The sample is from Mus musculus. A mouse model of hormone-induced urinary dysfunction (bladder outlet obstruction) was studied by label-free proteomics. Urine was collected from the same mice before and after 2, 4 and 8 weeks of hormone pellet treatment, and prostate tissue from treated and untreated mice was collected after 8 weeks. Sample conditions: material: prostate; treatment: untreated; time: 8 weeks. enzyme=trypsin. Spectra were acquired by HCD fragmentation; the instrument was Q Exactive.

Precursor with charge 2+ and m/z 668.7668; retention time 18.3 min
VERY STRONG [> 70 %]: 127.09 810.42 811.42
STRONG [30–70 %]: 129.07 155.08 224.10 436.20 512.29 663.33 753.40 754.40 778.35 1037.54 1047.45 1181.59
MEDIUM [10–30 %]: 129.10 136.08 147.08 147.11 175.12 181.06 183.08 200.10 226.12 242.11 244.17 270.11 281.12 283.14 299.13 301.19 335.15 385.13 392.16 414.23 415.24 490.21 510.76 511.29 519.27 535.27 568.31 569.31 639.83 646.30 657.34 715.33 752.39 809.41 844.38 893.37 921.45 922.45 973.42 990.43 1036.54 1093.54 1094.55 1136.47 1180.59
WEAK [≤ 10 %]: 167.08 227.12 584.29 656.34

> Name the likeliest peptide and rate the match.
{"EC(cam)GPDDQVTC(cam)R": "99%"}

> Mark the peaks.
175.12 is y1 +R | 335.15 is y2 +C(cam) | 436.20 is y3 +T | 535.27 is y4 +V | 663.33 is y5 +Q | 778.35 is y6 +D | 893.37 is y7 +D | 990.43 is y8 +P | 1047.45 is y9 +G | 646.30 is y5-NH3

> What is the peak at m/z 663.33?
The ion at m/z 663.33 is y5, corresponding to the last 5 residues (QVTCR), charge 1+.

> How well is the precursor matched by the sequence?
From the calculated m/z, 668.7665, an error of +0.5 ppm follows.